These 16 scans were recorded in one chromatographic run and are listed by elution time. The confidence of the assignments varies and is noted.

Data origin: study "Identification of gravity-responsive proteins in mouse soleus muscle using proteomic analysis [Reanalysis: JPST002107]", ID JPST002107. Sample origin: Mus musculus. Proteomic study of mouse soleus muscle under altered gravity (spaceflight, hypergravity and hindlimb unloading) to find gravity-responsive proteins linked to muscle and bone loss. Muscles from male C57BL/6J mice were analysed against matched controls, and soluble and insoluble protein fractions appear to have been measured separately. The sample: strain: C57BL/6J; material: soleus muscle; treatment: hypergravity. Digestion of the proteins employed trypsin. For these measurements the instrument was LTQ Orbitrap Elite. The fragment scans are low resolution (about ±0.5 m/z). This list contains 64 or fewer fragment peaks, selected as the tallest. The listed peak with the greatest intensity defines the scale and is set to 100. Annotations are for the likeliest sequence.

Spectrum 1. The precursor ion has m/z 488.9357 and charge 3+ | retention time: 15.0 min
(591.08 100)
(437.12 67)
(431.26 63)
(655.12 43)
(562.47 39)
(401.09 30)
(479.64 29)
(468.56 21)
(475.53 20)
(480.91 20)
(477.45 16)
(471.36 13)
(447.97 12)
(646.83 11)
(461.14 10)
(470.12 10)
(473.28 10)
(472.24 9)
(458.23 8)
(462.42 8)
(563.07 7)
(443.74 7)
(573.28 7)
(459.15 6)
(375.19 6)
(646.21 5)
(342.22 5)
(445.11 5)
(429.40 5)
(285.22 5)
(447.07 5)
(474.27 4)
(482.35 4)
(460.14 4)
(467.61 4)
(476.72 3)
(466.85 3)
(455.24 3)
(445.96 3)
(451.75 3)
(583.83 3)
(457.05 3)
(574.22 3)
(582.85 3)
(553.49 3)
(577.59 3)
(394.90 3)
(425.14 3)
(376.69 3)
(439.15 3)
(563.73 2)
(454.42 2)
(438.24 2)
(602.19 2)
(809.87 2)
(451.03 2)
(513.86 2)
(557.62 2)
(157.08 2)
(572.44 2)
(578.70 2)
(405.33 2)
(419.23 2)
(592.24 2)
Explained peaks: none
Suggested sequence: none found

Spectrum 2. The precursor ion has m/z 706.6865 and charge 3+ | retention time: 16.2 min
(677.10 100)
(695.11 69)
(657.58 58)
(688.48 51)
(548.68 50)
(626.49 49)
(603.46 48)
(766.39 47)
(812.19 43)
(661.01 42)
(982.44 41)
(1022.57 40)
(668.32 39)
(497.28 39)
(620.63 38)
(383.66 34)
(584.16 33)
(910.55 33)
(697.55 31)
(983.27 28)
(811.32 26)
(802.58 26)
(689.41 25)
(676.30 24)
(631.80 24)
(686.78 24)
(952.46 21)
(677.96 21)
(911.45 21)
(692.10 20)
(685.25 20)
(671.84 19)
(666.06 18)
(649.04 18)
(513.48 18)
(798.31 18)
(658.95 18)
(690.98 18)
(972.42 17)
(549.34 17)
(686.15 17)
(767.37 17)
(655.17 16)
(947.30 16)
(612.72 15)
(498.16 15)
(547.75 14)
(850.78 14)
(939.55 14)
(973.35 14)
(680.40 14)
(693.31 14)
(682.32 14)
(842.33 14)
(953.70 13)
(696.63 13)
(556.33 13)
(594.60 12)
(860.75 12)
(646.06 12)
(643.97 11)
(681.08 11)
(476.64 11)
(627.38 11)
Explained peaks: none
Suggested sequence: unidentified

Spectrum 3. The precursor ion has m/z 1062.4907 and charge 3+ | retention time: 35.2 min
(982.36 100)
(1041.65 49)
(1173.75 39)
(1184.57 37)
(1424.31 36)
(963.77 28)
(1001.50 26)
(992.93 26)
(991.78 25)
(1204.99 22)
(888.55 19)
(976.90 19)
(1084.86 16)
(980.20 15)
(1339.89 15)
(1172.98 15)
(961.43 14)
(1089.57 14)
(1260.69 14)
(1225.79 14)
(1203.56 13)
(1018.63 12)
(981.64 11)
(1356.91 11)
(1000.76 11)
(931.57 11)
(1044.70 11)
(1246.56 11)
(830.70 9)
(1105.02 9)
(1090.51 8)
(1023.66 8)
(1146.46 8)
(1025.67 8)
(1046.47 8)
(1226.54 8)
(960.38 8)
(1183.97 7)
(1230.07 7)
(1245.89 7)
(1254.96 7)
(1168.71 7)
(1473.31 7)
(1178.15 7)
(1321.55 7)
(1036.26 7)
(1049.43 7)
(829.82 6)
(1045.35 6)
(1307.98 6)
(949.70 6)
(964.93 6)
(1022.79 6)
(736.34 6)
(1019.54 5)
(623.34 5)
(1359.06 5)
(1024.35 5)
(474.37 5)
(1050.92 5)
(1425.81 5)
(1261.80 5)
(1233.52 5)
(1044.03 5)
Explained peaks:
474.37	y4+
1089.57	y10+
1233.52	y12+
963.77	y20++
1168.71	y25++
1225.79	y27++
949.70	y31+++
736.34	b9+
1203.56	b15+
1260.69	b16+
976.90	b24++
1254.96	b30++
1356.91	b32++
961.43	b12-NH3+
1090.51	y10+ isotope
1261.80	b16+ isotope
Suggested sequence: GGAGPPGP(ox)EGGKGPAGPP(ox)GPP(ox)GASGSP(ox)GLQGM(ox)P(ox)GER
Chance of being right: 20%
Other possibilities: GGAGPP(ox)GPEGGKGPAGPP(ox)GP(ox)PGASGSP(ox)GLQGM(ox)P(ox)GER [15%]; anything else [65%]
Same sequence; the site is what is uncertain.

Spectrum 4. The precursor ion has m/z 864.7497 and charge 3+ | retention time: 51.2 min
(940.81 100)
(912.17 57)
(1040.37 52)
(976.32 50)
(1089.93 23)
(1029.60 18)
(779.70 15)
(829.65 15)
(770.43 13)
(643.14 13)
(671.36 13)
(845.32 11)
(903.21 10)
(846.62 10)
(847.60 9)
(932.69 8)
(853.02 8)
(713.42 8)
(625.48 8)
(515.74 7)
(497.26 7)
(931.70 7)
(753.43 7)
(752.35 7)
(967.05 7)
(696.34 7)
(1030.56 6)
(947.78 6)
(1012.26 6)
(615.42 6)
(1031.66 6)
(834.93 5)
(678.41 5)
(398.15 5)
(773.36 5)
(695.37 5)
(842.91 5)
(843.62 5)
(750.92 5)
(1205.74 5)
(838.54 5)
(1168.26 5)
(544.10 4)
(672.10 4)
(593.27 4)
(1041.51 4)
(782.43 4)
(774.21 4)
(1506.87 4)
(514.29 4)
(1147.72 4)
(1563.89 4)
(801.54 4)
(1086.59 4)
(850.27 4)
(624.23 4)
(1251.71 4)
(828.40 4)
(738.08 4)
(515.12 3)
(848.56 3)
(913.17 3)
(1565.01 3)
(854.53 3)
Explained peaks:
615.42	y7+
932.69	y10+
1029.60	y11+
1086.59	y12+
643.14	y14++
671.36	y15++
912.17	y20++
940.81	y21++
976.32	y22++
1040.37	y24++
1089.93	y25++
514.29	b6+
713.42	b9+
770.43	b10+
1251.71	b15+
1506.87	b18+
1563.89	b19+
782.43	b19++
801.54	y9-H2O+
903.21	y20-H2O++
398.15	b5-NH3+
497.26	b6-NH3+
695.37	b9-H2O+
696.34	b9-NH3+
752.35	b10-H2O+
753.43	b10-NH3+
1030.56	y11+ isotope
1565.01	b19+ isotope
Suggested sequence: GNDGAVGAAGPP(ox)GP(ox)TGPTGPP(ox)GFP(ox)GAVGAK
Chance of being right: 25%
Other possibilities: GNDGAVGAAGP(ox)P(ox)GPTGPTGPP(ox)GFP(ox)GAVGAK [10%]; anything else [65%]
Same sequence; the site is what is uncertain.

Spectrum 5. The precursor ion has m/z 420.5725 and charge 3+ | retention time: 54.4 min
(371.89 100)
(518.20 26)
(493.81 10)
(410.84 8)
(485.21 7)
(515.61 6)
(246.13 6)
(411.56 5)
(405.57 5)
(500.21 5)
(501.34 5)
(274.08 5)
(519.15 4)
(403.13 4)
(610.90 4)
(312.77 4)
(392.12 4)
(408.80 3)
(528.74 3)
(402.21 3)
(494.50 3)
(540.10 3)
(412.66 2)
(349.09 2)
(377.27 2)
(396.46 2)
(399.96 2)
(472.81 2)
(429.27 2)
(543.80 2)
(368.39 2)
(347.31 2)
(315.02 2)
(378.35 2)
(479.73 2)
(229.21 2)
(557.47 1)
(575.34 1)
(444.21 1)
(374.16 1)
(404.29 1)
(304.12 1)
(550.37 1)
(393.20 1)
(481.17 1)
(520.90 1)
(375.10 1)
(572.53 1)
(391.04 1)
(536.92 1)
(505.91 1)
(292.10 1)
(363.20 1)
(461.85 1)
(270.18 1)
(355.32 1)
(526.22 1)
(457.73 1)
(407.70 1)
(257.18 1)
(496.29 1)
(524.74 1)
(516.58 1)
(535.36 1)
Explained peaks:
371.89	y6++
493.81	y8++
274.08	b2+
403.13	b3+
518.20	b4+
408.80	b6++
500.21	b4-H2O+
246.13	a2+
404.29	b3+ isotope
519.15	b4+ isotope
Suggested sequence: C(cam)IEDLK(cam)LLAK
Chance of being right: 65%
Other possibilities: anything else [35%]

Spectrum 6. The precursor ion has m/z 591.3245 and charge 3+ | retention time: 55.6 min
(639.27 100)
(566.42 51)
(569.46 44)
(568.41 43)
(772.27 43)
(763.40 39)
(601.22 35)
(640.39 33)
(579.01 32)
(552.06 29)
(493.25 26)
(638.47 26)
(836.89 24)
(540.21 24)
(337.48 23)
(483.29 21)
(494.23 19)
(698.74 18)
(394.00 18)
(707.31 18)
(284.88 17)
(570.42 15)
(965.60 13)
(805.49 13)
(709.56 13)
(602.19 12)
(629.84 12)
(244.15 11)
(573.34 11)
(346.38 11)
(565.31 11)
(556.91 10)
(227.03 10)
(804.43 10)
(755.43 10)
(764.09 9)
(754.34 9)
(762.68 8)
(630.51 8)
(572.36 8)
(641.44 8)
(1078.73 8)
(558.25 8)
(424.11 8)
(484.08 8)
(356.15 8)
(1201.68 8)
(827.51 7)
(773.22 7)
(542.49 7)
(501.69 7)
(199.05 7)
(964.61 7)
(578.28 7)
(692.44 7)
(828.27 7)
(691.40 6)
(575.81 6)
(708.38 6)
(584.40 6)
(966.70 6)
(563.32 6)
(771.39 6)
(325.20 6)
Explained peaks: none
Suggested sequence: no reliable match

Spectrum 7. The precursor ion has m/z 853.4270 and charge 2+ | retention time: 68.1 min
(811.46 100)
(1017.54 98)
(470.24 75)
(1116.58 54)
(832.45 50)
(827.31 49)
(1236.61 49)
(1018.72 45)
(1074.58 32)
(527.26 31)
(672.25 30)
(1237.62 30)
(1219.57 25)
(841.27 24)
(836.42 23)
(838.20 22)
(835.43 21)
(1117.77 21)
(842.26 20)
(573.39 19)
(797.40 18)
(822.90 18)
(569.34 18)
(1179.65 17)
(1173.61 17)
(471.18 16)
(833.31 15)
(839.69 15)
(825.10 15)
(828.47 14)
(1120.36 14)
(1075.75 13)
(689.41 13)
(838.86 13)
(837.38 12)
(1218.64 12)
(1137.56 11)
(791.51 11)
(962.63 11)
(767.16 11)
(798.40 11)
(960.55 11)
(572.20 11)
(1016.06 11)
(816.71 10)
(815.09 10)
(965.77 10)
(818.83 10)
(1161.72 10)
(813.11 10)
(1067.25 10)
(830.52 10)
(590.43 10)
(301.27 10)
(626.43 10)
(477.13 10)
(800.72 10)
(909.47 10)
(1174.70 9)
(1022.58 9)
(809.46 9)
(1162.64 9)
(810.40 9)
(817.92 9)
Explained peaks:
470.24	y4+
569.34	y5+
797.40	y7+
960.55	y8+
1017.54	y9+
1116.58	y10+
477.13	b4+
689.41	b6+
909.47	b8+
1137.56	b10+
1236.61	b11+
572.20	b5-H2O+
672.25	b6-NH3+
1218.64	b11-H2O+
1219.57	b11-NH3+
471.18	y4+ isotope
798.40	y7+ isotope
1018.72	y9+ isotope
1117.77	y10+ isotope
1237.62	b11+ isotope
Suggested sequence: (cam)-GM(ox)NTLVGYDLVPEPK
Chance of being right: 50%
Other possibilities: anything else [50%]

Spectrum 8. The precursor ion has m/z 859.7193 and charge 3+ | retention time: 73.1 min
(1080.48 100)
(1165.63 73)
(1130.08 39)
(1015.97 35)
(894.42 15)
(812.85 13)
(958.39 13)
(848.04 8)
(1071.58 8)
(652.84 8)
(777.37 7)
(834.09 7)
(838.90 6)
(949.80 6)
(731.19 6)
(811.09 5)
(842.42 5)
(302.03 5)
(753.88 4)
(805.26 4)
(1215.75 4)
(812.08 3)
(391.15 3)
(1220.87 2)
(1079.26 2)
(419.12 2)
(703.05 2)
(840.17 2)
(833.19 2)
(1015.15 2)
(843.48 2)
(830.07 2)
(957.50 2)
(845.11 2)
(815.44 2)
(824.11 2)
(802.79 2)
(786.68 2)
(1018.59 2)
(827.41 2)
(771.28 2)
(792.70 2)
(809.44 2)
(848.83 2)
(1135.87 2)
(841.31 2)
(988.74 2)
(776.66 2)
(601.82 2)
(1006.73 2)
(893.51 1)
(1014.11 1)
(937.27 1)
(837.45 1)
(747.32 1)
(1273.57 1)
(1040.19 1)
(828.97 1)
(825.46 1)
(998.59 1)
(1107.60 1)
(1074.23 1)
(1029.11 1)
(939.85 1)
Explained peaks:
731.19	y11++
812.85	y12++
958.39	y14++
1215.75	y19++
419.12	b4+
302.03	b3-H2O+
Suggested sequence: FTAVEDQYYC(cam)VD(cam)C(cam)YKNFVAK
Chance of being right: 15%
Other possibilities: FTAVEDQYYC(cam)VDC(cam)YK(cam)NFVAK [15%]; anything else [70%]
Same sequence; the site is what is uncertain.

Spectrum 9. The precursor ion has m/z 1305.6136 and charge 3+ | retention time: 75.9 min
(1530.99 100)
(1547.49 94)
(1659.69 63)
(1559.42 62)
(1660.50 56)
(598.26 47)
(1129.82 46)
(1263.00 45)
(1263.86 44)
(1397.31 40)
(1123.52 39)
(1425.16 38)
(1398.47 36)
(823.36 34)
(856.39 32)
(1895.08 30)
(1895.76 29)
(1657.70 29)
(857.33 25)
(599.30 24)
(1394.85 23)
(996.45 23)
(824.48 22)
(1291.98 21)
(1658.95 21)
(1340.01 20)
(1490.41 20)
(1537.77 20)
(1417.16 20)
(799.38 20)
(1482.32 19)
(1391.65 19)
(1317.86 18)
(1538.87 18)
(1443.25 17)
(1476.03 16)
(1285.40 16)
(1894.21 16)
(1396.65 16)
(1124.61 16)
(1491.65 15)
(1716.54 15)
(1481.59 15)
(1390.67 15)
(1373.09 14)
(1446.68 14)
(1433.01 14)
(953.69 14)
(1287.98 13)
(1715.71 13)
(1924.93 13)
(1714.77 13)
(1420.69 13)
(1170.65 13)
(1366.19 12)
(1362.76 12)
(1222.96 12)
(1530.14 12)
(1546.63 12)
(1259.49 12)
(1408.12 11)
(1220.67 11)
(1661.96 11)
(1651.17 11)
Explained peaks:
598.26	y5+
823.36	y7+
1170.65	y10+
1129.82	y21++
1263.00	y24++
1291.98	y25++
1396.65	y27++
1425.16	y28++
1530.14	y30++
1714.77	y35++
799.38	b9+
856.39	b10+
1123.52	b13+
1390.67	b16+
1657.70	b19+
1924.93	b22+
1373.09	b30++
1490.41	b32++
1546.63	b33++
1659.69	b35++
1537.77	b33-H2O++
1408.12	b31-NH3++ or b31-H2O++
599.30	y5+ isotope
824.48	y7+ isotope
1124.61	b13+ isotope
Suggested sequence: GRTGDSGPAGPP(ox)GPP(ox)GPP(ox)GPP(ox)GPPSGGYDFSFLPQPPQEK
Chance of being right: 35%
Other possibilities: anything else [65%]

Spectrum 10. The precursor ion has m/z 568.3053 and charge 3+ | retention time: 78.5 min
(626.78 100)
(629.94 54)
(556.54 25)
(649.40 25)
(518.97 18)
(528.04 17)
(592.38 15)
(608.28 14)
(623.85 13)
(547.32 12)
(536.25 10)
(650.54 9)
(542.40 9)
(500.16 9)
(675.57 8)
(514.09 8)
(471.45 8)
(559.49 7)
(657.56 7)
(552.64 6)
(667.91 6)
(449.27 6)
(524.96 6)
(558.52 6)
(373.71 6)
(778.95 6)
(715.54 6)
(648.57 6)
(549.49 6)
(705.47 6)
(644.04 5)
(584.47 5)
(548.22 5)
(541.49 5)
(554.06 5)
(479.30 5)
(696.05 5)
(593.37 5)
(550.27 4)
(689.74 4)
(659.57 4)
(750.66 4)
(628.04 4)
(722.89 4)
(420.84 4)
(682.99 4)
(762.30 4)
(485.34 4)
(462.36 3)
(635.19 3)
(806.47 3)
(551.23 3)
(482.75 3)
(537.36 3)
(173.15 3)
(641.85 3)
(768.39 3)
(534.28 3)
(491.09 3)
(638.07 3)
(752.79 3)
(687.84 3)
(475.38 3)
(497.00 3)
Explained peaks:
479.30	y4+
592.38	y5+
806.47	y7+
542.40	b5+
768.39	b7+
500.16	b9++
556.54	b10++
629.94	y11-H2O++
547.32	b10-H2O++
593.37	y5+ isotope
Suggested sequence: (cam)-LKGADPEETILNAFK
Chance of being right: 40%
Other possibilities: LK(cam)GADPEETILNAFK [15%]; LKGAD(cam)PEETILNAFK [10%]; LKGADPE(cam)ETILNAFK [5%]; anything else [30%]
Same sequence; the site is what is uncertain.

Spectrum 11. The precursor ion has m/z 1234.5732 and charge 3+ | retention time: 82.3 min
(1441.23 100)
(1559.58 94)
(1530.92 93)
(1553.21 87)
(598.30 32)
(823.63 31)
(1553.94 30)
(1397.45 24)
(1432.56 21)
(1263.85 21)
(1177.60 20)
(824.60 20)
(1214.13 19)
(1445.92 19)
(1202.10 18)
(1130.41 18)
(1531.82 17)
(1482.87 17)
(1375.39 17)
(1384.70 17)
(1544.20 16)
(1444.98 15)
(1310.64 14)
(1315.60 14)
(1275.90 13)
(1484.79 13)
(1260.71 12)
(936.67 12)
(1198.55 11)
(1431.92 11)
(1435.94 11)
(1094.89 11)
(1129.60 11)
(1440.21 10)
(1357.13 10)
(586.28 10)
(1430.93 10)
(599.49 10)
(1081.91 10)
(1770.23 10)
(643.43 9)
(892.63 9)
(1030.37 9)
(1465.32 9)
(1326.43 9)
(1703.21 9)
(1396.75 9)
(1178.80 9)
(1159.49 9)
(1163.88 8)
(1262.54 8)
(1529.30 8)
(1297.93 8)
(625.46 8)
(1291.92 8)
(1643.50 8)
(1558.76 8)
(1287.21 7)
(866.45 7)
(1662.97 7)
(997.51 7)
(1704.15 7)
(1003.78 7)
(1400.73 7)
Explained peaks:
598.30	y5+
823.63	y7+
936.67	y8+
1432.56	y12+
1129.60	y21++
1291.92	y25++
1396.75	y27++
1558.76	y31++
586.28	b7+
643.43	b8+
1177.60	b14+
1440.21	b31++
625.46	b8-H2O+
1159.49	b14-H2O+
599.49	y5+ isotope
824.60	y7+ isotope
Suggested sequence: TGDSGPAGPP(ox)GP(ox)PGPP(ox)GPPGPP(ox)SGGYDFSFLPQPPQEK
Chance of being right: 15%
Other possibilities: TGDSGPAGP(ox)PGPP(ox)GPP(ox)GPPGPP(ox)SGGYDFSFLPQPPQEK [15%]; anything else [70%]
Same sequence; the site is what is uncertain.

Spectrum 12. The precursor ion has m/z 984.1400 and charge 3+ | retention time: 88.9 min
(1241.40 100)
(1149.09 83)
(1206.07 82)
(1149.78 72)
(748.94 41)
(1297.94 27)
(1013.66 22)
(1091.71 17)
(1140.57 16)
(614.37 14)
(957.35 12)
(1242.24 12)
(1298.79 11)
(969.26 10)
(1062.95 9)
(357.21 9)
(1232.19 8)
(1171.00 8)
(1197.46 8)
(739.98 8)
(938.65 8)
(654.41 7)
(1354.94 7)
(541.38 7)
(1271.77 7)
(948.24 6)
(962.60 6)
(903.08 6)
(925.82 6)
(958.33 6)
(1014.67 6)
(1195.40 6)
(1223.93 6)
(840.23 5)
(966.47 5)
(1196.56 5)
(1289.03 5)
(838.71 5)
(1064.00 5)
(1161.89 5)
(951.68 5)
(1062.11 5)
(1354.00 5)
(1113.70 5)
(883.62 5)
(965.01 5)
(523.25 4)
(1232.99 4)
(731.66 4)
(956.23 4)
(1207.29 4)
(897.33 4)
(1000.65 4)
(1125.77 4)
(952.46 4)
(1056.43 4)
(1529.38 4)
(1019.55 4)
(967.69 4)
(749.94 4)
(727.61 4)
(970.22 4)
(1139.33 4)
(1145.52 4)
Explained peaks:
1013.66	y19++
1062.95	y20++
1091.71	y21++
1149.09	y22++
1241.40	y24++
1297.94	y25++
357.21	b3+
541.38	b5+
654.41	b6+
1232.19	y24-H2O++
523.25	b5-H2O+
Suggested sequence: DQLLAIN(deam)GVSC(cam)TNFSHASAMTLIDASGR
Chance of being right: 80%
Other possibilities: anything else [20%]

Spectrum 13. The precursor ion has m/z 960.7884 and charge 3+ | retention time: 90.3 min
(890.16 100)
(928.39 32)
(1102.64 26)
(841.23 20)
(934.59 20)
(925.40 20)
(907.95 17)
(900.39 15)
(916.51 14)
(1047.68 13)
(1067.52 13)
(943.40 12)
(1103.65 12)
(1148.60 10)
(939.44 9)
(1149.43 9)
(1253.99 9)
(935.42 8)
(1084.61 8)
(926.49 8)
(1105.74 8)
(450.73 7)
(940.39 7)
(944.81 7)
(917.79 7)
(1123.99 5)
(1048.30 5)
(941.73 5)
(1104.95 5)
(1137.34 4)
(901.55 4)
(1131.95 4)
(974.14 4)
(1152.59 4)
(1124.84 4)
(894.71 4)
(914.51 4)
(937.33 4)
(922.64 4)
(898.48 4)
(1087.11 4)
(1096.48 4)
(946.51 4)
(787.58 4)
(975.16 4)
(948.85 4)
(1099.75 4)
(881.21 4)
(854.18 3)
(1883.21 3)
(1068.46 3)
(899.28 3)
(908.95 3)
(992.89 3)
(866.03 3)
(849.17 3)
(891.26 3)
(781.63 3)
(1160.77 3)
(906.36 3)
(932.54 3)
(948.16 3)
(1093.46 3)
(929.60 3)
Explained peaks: none
Suggested sequence: none found

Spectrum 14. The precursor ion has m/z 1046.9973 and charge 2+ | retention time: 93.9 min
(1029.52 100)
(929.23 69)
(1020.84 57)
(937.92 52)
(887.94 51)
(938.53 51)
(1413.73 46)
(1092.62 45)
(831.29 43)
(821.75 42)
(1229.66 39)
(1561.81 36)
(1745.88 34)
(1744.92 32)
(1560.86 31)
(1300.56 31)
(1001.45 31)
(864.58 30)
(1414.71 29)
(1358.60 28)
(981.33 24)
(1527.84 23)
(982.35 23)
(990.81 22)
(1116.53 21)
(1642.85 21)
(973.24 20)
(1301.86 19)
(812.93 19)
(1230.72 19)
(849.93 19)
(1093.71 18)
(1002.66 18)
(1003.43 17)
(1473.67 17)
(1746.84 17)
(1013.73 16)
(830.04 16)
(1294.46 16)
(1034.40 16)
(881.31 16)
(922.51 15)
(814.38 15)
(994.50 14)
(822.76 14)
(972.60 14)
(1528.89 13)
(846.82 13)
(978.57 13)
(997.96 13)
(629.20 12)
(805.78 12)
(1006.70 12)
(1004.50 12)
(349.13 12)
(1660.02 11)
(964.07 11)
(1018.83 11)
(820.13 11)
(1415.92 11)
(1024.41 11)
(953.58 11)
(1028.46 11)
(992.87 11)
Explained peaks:
1001.45	y9+
1116.53	y10+
1229.66	y11+
1358.60	y12+
1473.67	y13+
1560.86	y14+
1744.92	y16+
349.13	b2+
1092.62	b9+
1300.56	b11+
1413.73	b12+
1527.84	b13+
1642.85	b14+
937.92	b16++
864.58	y8+ or b7+
1093.71	b9+ isotope
1230.72	y11+ isotope
1414.71	b12+ isotope
1528.89	b13+ isotope
1561.81	y14+ isotope
1745.88	y16+ isotope
Suggested sequence: (cam)-YKAISDELDHALNDMTSI
Chance of being right: 55%
Other possibilities: YK(cam)AISDELDHALNDMTSI [15%]; anything else [30%]
Same sequence; the site is what is uncertain.

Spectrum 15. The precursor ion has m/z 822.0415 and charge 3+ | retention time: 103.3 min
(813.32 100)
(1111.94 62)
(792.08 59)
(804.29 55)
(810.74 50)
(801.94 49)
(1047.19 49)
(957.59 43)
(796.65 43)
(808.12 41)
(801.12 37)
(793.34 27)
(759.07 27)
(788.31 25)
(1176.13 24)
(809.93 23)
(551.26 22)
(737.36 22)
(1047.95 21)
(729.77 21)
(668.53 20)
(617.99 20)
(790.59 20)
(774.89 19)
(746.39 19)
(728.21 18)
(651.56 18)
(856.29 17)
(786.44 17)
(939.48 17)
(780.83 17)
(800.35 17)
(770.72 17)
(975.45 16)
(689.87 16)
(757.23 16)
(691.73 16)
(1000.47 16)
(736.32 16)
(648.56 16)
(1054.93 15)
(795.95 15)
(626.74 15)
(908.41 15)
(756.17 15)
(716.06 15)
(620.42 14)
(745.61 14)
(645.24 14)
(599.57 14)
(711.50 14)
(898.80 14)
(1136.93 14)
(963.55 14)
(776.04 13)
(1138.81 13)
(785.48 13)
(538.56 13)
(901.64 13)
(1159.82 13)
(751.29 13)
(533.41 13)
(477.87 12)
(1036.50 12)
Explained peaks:
551.26	y4+
751.29	y12++
1047.19	y18++
1111.94	y19++
963.55	b10+
786.44	b15++
957.59	b18++
1159.82	b21++
Suggested sequence: (carb)-AGAEGSSNVFSMFDQTQIQEFK
Chance of being right: 25%
Other possibilities: anything else [75%]

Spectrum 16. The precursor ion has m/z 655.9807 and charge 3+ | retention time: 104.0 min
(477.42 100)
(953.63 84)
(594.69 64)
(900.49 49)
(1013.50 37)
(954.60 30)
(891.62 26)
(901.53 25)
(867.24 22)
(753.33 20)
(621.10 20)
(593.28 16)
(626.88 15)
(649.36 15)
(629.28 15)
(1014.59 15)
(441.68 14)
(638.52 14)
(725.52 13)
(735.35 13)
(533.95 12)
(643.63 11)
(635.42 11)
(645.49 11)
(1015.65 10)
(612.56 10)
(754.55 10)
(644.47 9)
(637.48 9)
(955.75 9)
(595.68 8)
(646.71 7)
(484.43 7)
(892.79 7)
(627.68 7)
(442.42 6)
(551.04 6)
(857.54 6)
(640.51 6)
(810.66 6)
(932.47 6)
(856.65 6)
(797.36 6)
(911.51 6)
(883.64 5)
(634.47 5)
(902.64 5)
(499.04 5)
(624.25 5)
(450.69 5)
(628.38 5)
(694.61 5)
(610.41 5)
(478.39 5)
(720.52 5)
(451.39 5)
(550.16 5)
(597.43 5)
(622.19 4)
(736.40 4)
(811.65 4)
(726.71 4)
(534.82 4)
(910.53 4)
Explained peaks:
484.43	y4+
725.52	y6+
856.65	y7+
953.63	y8+
477.42	y8++
533.95	y9++
753.33	b6+
900.49	b7+
1013.50	b8+
867.24	b14++
735.35	b6-H2O+
612.56	y5+ or b10-H2O++
726.71	y6+ isotope
736.40	b6-H2O+ isotope
901.53	b7+ isotope
954.60	y8+ isotope
1014.59	b8+ isotope
Suggested sequence: M(ox)MDFET(-h2o)FLPMLQHISK
Chance of being right: 25%
Other possibilities: M(ox)MD(-h2o)FETFLPMLQHISK [25%]; MM(ox)DFET(-h2o)FLPMLQHISK [20%]; M(ox)MDFE(-h2o)TFLPMLQHISK [15%]
Same sequence; the site is what is uncertain.